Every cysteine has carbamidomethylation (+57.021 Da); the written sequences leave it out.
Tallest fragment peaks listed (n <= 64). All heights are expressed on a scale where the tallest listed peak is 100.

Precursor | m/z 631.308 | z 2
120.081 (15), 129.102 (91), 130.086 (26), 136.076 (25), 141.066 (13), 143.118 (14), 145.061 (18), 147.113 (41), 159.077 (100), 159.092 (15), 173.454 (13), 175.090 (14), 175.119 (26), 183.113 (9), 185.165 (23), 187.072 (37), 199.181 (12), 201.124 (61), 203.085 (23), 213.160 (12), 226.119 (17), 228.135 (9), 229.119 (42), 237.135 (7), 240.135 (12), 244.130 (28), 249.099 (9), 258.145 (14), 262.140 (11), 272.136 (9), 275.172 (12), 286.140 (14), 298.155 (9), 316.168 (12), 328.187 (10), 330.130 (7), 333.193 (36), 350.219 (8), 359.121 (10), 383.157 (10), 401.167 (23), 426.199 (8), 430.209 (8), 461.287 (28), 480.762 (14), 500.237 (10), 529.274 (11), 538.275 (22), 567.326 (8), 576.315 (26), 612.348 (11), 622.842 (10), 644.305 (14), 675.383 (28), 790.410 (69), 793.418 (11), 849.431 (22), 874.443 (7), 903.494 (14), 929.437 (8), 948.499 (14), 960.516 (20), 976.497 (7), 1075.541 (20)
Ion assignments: a2 159.077, y1-H2O 129.102, y6 790.410, int ID-CO 201.124, int ID 229.119, y1 147.113, b2 187.072, y2 333.193, y5 675.383, y3 461.287, int DK 244.130, y4 576.315, y1-NH3 130.086, int N[Deamidated]GID 401.167, y9++ 538.275, y9 1075.541, y8 960.516, immonium W 159.092, y7 903.494, int N[Deamidated]GI 286.140, y8++ 480.762, y2-NH3 316.168, y9-H2O++ 529.274, int IDV 328.187, b4 359.121, int DKW 430.209, int DVD 330.130
Ranked matches:
1. DAN[Deamidated]GIDVDKWK: 99%
Modifications: deamidation on N3
Chemical formula: C55H84N14O20
Calculated mass: 1260.5986 Da
Measured neutral mass: 1260.601 Da
Residues whose order the peaks leave open: D1-A2

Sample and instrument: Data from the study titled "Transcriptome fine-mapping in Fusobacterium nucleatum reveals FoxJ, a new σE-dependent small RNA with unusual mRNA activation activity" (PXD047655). Organism(s): Fusobacterium nucleatum subsp. nucleatum ATCC 23726. Recorded for this sample: strain: ATCC 23726; material: cells; genome: NZ_CP028109.1. Digest: trypsin. Fragmentation: HCD; instrument: Orbitrap Fusion.